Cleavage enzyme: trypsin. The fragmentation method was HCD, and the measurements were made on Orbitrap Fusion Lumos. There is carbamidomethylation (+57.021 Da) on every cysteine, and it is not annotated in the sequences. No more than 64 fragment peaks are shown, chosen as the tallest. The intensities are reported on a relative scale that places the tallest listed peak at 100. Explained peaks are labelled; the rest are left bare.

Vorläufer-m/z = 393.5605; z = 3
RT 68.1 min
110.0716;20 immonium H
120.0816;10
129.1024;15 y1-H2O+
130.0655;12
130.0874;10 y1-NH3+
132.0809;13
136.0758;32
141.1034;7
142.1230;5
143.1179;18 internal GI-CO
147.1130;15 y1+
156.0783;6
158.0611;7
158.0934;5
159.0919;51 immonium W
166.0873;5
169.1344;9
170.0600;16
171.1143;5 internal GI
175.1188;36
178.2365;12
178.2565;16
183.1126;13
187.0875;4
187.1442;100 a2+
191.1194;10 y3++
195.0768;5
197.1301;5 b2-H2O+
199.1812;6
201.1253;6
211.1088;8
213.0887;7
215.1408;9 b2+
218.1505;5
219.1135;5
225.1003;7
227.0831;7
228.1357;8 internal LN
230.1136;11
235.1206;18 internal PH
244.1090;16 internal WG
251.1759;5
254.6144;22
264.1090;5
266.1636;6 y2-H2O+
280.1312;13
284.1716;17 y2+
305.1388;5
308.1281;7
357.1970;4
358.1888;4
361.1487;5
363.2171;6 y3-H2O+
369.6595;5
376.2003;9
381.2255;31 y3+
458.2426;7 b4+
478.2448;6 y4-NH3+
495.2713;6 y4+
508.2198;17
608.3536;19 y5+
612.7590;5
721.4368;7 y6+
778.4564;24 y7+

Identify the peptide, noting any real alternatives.
1. TLWGILNPHK - confident, 99%